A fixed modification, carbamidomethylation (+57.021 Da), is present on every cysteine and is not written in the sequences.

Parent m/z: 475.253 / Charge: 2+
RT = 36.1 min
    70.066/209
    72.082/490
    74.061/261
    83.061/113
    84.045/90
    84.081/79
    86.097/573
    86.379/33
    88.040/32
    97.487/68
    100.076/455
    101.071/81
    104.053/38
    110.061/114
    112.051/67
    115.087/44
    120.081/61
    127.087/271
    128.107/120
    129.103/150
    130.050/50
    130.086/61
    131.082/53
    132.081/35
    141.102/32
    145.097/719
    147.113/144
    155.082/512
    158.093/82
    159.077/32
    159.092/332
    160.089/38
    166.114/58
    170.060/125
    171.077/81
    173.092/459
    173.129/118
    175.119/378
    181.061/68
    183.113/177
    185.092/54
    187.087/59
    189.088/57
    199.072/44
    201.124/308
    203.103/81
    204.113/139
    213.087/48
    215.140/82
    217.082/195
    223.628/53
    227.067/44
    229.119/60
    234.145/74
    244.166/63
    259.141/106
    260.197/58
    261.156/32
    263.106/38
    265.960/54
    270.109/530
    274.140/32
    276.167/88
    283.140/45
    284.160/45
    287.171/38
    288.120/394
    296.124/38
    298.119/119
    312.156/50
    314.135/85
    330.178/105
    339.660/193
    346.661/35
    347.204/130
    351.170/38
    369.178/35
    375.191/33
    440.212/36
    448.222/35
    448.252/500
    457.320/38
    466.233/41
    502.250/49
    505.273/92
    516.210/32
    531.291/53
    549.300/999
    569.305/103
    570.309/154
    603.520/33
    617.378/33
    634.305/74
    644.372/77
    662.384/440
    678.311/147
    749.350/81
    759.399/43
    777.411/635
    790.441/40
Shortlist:
- ATDLTTATR: confident
Modified residues: none | Chemical formula: C38H68N12O16 | Monoisotopic mass: 948.4876 Da | Order not shown by the fragments: A1-T2
Peak assignments: 74.061 is immonium T, 86.097 is immonium L/I, 88.040 is immonium D, 145.097 is a2, 155.082 is b2-18, 158.093 is y1-17, 173.092 is b2, 175.119 is y1, 185.092 is int(TT-18), 189.088 is int(TD-28), 199.072 is int(TD-18), 201.124 is int(DL-28), 203.103 is int(TT), 215.140 is int(LT), 217.082 is int(TD), 229.119 is int(DL), 259.141 is y2-17, 270.109 is b3-18, 274.140 is int(TTA), 276.167 is y2, 288.120 is b3, 330.178 is y3-17, 347.204 is y3, 375.191 is int(TTAT), 448.252 is y4, 502.250 is b5, 531.291 is y5-18, 549.300 is y5, 644.372 is y6-18, 662.384 is y6, 759.399 is y7-18, 777.411 is y7

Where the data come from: The enzyme used for digestion was trypsin. Spectra were recorded on Q Exactive using HCD fragmentation.